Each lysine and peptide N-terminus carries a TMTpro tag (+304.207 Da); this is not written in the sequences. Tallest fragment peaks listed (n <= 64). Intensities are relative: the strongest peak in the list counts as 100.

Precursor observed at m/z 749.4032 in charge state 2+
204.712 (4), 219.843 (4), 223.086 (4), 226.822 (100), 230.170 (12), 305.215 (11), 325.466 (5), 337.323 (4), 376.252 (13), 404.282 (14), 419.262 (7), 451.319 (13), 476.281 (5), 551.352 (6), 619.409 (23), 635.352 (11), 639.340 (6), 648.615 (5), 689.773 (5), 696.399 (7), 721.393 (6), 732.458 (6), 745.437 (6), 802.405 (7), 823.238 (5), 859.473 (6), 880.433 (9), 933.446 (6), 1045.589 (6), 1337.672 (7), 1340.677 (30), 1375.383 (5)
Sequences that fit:
* NGYYMNK [99%]
Theoretical neutral mass: 1496.7943 Da | Explained intensity: 19% | Bonds covered: 6 of 6 | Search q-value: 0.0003 | Neutral mass: 1496.792 Da | Order not shown by the fragments: none
Peak identities: 305.215 cleaved tag; 419.262 b1; 451.319 y1; 476.281 b2; 639.340 b3; 696.399 y3; 802.405 b4; 859.473 y4; 933.446 b5

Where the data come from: The sample was taken from Bdellovibrio bacteriovorus HD100. Sample details: strain: HD100 and K-12 MG1655; material: cell pellet; genotype: wild type; medium: Ca/HEPES buffer. Enzyme used for proteolysis: trypsin. These spectra were measured on Orbitrap Fusion Lumos.